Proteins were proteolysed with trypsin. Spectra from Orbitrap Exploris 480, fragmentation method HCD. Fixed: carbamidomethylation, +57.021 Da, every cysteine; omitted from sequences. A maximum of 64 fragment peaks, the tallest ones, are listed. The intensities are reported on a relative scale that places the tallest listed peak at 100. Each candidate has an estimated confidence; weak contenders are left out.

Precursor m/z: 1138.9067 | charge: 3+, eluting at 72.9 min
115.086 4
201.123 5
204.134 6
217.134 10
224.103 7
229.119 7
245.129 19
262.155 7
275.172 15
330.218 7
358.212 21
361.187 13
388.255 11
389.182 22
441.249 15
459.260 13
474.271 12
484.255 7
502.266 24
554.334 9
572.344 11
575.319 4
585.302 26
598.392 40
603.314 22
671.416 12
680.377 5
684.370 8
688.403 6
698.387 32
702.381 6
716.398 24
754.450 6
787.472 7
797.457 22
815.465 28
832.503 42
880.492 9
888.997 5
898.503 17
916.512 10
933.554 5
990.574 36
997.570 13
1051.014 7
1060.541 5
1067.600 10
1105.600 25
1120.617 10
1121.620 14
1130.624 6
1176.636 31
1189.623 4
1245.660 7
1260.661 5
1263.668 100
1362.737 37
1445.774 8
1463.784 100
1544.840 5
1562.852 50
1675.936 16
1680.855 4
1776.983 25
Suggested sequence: VELSGVSTTNVNLPFITMTGEGPAHLDMNITR
How sure: weak
Fragment matches: a(2) at 201.123, b(2) at 229.119, y(19)^2+ at 1051.014